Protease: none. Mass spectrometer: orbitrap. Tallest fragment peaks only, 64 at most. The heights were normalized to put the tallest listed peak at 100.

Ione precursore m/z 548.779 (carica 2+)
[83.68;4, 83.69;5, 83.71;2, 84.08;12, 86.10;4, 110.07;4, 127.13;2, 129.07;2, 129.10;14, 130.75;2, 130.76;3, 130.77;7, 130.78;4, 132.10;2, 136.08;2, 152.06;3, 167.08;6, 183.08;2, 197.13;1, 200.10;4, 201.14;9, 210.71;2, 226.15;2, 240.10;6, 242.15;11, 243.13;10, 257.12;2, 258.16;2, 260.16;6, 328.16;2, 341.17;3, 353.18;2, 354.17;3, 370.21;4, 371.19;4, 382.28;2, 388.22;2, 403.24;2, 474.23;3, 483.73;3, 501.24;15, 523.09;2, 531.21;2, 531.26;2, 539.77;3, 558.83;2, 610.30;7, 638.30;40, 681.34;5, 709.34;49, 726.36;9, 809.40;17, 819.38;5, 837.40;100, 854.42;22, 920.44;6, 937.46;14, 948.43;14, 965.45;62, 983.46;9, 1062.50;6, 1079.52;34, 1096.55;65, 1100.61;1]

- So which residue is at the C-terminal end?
  L/I (leucine or isoleucine).

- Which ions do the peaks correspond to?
  - 86.10: immonium L/I
- 110.07: immonium H
- 132.10: y1
- 200.10: internal AQ
- 242.15: y2-H2O
- 243.13: y2-NH3
- 257.12: internal QQ
- 258.16: b2
- 260.16: y2
- 328.16: internal AQQ
- 370.21: y3-H2O
- 371.19: y3-NH3
- 388.22: y3
- 474.23: b8-H2O++
- 501.24: b4
- 539.77: precursor-H2O++
- 610.30: a5
- 638.30: b5
- 681.34: a6
- 709.34: b6
- 809.40: a7
- 819.38: b7-H2O
- 837.40: b7
- 937.46: a8
- 948.43: b8-NH3
- 965.45: b8
- 1096.55: precursor

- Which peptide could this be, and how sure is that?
  #1 TRQDHAQQL, confident

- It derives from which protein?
  Nuclear mitotic apparatus protein 1 (NUMA1, Q14980), residues 577 to 585.

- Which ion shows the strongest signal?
  That peak, m/z 837.40, is b7: the first 7 residues (TRQDHAQ), charge 1+.